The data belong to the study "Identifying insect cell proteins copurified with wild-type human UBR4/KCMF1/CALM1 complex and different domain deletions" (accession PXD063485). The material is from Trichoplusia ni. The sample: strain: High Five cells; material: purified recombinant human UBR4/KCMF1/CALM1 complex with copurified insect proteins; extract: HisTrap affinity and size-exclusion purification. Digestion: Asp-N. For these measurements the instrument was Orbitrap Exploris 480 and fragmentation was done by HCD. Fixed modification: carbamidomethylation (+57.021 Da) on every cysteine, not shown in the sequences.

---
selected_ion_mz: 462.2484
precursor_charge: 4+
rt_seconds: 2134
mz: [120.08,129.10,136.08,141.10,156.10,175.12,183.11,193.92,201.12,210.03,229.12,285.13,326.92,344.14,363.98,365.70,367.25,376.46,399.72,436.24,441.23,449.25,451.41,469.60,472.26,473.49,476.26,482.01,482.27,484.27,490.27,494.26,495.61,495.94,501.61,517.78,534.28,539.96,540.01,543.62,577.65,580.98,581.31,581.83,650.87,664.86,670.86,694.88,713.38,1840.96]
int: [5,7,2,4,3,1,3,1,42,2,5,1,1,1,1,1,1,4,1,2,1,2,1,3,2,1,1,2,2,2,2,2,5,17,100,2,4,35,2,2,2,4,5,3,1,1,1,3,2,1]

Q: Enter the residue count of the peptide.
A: Its length is 15 residues.

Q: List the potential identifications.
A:
1. DIDPSRKYGNLRQQR - 0.99

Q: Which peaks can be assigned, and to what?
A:
* 136.08 = imm Y
* 175.12 = y1
* 201.12 = a2
* 229.12 = b2
* 344.14 = b3
* 376.46 = y12^4
* 436.24 = y7^2
* 501.61 = y12^3
* 517.78 = y8^2
* 539.96 = y13^3
* 577.65 = y14^3
* 581.83 = y9^2
* 694.88 = y11-NH3^2